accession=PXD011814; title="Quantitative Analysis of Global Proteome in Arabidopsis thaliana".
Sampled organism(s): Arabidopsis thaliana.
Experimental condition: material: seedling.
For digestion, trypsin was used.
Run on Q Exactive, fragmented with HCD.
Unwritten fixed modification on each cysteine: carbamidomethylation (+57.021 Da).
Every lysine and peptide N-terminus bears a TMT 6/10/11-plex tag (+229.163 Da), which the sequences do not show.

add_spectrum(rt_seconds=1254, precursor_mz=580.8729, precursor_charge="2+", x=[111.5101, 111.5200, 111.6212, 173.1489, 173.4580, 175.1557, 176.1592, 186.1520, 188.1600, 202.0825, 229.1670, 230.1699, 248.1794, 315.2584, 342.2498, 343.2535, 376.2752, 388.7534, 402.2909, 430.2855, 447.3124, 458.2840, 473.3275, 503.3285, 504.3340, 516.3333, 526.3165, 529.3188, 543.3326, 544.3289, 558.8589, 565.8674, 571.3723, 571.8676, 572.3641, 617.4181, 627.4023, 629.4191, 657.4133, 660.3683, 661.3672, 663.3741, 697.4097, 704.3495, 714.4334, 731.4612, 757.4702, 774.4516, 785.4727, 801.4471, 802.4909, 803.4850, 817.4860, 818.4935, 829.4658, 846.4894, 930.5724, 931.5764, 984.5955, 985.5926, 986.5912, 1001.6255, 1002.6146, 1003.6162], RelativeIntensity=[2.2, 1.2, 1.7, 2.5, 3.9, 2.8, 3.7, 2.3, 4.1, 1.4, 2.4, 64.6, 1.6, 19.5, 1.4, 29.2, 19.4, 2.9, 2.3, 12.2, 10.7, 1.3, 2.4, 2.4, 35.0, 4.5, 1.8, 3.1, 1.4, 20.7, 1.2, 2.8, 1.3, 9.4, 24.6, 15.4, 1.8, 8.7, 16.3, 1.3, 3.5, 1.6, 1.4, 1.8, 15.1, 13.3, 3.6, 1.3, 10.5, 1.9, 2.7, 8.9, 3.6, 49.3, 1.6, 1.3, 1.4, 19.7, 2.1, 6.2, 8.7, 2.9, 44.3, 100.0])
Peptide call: LSNLGAK
Posterior probability: 99%
Modified residues: only the fixed ones | Formula: C46[13C]8H95N11[15N]2O14 | Theoretical neutral mass: 1159.7331 Da | Intensity explained: 59% | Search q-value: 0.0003 | Observed mass: 1159.731 Da | Order not fixed by the main ion series: none
Peak labels: 230.1699 is whole tag | 818.4935 is y6 | 504.3340 is y3 | 343.2535 is b1 | 572.3641 is parent-NH3^2 | 544.3289 is b3 | 315.2584 is a1 | 376.2752 is y1 | 657.4133 is b4 | 617.4181 is y4 | 714.4334 is b5 | 731.4612 is y5 | 430.2855 is b2 | 447.3124 is y2 | 785.4727 is b6 | 571.8676 is parent-H2O^2 | 629.4191 is a4 | 516.3333 is a3 | 402.2909 is a2 | 526.3165 is b3-H2O | 202.0825 is internal-SN | 697.4097 is b5-NH3